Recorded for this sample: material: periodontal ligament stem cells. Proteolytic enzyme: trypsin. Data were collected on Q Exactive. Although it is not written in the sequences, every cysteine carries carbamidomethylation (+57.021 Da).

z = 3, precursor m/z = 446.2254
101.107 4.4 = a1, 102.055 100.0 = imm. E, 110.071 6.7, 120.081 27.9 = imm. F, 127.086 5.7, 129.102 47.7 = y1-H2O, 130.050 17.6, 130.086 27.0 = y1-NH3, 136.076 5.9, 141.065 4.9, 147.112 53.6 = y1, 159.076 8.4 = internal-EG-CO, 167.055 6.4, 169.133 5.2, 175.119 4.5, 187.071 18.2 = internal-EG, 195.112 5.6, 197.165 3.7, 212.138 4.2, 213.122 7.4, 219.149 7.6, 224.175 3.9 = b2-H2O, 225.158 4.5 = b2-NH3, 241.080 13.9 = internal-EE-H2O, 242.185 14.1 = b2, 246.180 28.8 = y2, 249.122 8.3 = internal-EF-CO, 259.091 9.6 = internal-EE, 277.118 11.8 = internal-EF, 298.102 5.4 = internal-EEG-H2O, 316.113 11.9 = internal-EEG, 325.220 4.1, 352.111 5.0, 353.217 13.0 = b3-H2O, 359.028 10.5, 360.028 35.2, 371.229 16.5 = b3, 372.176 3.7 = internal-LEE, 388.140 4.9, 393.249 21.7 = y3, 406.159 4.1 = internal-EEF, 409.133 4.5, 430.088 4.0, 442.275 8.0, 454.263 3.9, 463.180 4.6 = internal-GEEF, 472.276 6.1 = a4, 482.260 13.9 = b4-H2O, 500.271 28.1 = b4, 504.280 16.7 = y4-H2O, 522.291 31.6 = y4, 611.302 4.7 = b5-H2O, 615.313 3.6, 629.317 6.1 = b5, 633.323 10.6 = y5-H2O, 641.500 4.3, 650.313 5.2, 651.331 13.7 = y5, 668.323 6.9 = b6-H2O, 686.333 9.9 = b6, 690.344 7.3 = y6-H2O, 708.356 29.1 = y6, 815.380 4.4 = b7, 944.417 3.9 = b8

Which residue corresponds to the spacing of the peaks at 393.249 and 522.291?
For a gap of 129.042, the match is glutamate (E), with residue mass 129.043.

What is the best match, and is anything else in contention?
  KLEEEGEEFVK (confidence 99%)